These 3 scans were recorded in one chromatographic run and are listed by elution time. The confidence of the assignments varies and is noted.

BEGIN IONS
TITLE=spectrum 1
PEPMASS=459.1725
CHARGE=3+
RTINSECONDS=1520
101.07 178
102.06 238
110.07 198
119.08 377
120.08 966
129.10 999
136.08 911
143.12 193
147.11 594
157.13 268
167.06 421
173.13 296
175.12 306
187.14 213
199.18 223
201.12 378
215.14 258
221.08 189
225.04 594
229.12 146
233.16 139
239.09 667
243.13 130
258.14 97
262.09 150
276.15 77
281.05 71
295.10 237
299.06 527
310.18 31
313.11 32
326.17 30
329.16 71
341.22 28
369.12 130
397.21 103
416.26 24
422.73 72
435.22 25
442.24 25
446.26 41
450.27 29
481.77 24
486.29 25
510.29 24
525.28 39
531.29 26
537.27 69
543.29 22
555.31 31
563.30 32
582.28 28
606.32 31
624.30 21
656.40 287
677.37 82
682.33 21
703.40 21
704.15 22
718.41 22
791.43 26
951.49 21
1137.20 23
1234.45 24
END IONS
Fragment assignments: none
Call: unassigned

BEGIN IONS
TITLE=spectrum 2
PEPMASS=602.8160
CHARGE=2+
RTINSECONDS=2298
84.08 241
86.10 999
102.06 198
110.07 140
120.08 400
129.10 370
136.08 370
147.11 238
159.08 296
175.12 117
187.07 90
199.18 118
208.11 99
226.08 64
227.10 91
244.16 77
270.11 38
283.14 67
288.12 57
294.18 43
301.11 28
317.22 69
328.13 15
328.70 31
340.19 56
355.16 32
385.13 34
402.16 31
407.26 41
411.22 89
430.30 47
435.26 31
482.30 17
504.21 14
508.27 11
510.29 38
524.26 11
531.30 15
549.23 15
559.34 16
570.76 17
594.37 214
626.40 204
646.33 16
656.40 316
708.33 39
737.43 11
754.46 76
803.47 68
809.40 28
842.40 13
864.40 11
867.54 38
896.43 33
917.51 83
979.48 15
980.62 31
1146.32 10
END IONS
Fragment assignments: none
Call: unidentified

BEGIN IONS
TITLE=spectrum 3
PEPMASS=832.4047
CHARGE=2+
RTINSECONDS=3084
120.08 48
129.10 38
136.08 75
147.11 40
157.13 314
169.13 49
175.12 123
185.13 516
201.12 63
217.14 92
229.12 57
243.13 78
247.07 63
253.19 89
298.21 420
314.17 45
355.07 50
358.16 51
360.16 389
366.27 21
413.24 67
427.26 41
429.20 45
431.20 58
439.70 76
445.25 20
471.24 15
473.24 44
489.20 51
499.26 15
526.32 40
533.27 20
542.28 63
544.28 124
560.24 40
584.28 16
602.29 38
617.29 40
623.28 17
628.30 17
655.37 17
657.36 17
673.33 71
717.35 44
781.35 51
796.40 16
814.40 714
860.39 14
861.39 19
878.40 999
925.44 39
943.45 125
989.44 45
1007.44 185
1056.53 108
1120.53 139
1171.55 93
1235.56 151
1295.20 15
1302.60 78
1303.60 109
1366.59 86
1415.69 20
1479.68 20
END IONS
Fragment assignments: none
Call: not identified

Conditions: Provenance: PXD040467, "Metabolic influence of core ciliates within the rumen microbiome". Sample source (organism): Bos taurus. Rumen fluid bead-beaten in SDS/DTT lysis buffer, brief SDS-PAGE clean-up, in-gel reduction, alkylation and trypsin digestion, C18 ZipTip; nano-LC-MS/MS on Q Exactive HF, label-free quantification (FragPipe/IonQuant). Experimental condition: material: rumen fluid; extract: SDS lysate, in-gel tryptic digest. Digestion: trypsin. Run on Q Exactive HF.